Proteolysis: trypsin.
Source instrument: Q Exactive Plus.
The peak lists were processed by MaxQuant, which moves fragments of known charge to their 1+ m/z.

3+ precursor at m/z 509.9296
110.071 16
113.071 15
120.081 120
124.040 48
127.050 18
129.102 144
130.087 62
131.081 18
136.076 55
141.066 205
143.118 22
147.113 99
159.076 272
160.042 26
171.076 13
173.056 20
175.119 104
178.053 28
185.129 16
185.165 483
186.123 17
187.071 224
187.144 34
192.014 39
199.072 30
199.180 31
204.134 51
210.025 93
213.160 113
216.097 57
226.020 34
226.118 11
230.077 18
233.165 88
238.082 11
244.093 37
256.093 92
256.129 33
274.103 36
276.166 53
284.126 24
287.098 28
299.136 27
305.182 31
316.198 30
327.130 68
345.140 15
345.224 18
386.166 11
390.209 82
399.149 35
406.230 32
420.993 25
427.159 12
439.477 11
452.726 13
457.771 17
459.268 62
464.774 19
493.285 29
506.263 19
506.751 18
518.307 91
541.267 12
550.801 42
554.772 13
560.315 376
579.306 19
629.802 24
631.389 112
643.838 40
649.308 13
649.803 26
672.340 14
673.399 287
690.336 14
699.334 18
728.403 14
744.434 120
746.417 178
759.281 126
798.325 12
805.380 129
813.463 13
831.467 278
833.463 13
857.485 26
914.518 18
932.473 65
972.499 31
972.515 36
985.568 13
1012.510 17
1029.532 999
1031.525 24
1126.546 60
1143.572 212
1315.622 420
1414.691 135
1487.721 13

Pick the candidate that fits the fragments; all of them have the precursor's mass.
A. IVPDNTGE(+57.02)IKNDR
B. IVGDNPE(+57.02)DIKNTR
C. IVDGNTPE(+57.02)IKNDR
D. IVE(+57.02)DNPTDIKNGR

Result: B, IVGDNPE(+57.02)DIKNTR. How many b and y ions match? 4 for A, 14 for B, 6 for C and 4 for D.

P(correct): 0.90
Identified fragments:
173.056  internal GD
175.119  y1
185.165  a2
213.160  b2
216.097  internal NT
230.077  internal DN
256.129  internal PE(+57.02)-CO
276.166  y2
284.126  internal PE(+57.02)
287.098  internal GDN
316.198  y5++
327.130  internal DNP
386.166  internal VGDN
390.209  y3
399.149  internal PE(+57.02)D
506.263  y8-H2O++
506.751  y8-NH3++
518.307  y4
629.802  y10++
631.389  y5
649.308  y11-H2O++
649.803  y11-NH3++
699.334  y12-NH3++
728.403  y6-H2O
746.417  y6
932.473  y7
1012.510  y8-NH3
1029.532  y8
1126.546  y9-NH3
1143.572  y9
1315.622  y11
1414.691  y12